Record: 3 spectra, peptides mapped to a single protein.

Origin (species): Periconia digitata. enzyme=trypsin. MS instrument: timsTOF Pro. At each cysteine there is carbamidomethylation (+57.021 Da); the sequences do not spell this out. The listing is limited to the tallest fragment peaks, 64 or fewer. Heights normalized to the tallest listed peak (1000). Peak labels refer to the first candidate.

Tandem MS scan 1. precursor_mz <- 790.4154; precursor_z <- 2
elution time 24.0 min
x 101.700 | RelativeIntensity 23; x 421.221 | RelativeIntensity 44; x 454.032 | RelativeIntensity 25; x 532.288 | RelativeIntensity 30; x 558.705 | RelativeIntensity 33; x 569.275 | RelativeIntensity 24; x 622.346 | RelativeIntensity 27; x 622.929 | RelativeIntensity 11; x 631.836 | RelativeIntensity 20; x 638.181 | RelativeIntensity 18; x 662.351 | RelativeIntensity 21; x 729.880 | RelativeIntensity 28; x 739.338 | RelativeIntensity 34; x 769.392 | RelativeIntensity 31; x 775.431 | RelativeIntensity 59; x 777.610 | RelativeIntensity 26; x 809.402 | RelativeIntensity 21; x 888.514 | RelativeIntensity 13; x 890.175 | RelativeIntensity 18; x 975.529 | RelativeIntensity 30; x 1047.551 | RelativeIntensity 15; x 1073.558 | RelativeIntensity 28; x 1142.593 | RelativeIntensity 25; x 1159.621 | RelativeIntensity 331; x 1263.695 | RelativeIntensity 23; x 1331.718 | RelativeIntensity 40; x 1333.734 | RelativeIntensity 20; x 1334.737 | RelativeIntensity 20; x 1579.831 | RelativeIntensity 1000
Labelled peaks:
  662.351 y5
  775.431 y6
  888.514 y7
  975.529 y8
  1047.551 b10
  1142.593 y10-NH3
  1159.621 y10
  1331.718 y12
  1579.831 precursor
Putative peptide: FTATPSSLIEETKR
Confidence in the match: firm, 99%

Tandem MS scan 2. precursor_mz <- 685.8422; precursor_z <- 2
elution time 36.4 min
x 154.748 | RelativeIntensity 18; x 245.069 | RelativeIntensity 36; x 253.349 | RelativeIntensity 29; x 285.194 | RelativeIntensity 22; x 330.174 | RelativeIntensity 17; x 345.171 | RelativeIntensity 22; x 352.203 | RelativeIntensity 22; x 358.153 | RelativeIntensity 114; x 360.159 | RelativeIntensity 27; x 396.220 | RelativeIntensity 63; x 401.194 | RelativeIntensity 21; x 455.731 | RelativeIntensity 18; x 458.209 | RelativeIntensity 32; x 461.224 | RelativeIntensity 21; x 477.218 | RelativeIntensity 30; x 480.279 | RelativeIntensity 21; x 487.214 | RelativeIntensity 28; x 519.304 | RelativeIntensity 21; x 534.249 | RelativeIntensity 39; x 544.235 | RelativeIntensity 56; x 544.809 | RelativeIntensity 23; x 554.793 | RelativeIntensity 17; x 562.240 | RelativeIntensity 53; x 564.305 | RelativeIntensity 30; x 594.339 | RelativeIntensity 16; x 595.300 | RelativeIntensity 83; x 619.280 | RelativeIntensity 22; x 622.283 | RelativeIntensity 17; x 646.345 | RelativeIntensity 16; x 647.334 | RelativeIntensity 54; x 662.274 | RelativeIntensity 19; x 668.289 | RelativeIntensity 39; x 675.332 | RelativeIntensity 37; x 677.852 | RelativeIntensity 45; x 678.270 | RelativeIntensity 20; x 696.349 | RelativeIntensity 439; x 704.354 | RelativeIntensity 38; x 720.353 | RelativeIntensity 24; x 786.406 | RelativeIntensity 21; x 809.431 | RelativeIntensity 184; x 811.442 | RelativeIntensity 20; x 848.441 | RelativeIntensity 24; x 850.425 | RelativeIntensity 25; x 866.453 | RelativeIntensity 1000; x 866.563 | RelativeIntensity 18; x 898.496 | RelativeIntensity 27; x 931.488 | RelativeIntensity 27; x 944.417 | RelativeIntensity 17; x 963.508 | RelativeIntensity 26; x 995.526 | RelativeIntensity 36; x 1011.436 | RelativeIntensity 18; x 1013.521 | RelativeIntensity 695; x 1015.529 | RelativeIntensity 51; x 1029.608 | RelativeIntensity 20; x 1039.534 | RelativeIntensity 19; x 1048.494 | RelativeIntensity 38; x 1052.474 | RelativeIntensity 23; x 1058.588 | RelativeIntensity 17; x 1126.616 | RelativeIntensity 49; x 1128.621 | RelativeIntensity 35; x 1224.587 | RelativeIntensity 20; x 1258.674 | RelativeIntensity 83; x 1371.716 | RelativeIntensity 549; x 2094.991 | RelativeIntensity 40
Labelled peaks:
  358.153 b3
  396.220 y7-H2O^2
  480.279 y4
  487.214 b4-H2O
  534.249 a5
  544.235 b5-H2O
  554.793 y10-H2O^2
  562.240 b5
  595.300 y5
  647.334 a6
  675.332 b6
  696.349 y6
  809.431 y7
  848.441 y8-H2O
  866.453 y8
  944.417 b9-H2O
  995.526 y9-H2O
  1013.521 y9
  1126.616 y10
  1224.587 b11
Putative peptide: EDIFGLTDAVYK
Confidence in the match: firm, 99%

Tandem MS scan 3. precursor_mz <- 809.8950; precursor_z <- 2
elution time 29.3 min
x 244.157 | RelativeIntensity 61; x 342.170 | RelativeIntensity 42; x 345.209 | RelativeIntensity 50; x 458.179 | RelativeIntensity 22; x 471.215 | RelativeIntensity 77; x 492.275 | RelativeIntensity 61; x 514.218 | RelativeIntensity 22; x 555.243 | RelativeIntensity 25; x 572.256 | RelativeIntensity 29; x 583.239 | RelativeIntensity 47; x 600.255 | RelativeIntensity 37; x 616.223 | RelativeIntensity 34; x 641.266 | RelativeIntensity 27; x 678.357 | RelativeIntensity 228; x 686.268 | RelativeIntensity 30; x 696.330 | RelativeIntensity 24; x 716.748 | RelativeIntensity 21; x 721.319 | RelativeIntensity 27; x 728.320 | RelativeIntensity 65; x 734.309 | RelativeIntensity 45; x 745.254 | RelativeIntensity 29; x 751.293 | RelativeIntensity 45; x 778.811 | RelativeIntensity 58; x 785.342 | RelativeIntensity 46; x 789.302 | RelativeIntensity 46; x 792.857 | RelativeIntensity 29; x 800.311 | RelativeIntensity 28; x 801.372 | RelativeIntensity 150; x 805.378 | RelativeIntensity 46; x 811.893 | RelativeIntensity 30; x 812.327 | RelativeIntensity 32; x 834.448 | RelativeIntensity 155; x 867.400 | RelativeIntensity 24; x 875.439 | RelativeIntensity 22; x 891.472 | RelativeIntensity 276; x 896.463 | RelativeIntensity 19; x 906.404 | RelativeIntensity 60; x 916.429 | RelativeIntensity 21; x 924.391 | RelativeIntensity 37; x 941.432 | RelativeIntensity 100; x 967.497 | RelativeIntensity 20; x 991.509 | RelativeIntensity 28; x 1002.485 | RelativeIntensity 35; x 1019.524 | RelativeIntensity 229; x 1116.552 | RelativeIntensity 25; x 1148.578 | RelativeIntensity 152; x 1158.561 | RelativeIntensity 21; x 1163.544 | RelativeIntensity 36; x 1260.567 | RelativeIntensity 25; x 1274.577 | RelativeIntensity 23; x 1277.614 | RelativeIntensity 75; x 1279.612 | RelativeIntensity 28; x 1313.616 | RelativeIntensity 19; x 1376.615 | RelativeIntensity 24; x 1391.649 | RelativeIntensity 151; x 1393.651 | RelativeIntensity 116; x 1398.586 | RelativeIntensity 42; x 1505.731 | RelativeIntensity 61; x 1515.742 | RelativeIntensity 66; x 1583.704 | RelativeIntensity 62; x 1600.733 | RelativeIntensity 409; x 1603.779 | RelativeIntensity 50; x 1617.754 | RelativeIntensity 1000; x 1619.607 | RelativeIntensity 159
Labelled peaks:
  345.209 y3
  471.215 b4
  492.275 y4
  583.239 b5-NH3
  600.255 b5
  678.357 y5
  696.330 y12^2
  728.320 b6
  785.342 b7
  801.372 precursor-NH3^2
  834.448 y7
  891.472 y8
  924.391 b9-NH3
  941.432 b9
  1002.485 y9-NH3
  1019.524 y9
  1148.578 y10
  1260.567 y11-NH3
  1274.577 b11
  1277.614 y11
  1391.649 y12
Putative peptide: NLNEEQGGVWFTPK
Confidence in the match: firm, 99%

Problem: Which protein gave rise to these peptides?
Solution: Peptidase M3A/M3B catalytic domain-containing protein (PDIGIT_LOCUS10210, A0A9W4XX57).

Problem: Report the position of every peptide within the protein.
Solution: FTATPSSLIEETKR (20-33), EDIFGLTDAVYK (111-122), NLNEEQGGVWFTPK (175-188).

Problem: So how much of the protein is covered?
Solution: Sequence coverage is 6% (40 of 723 residues).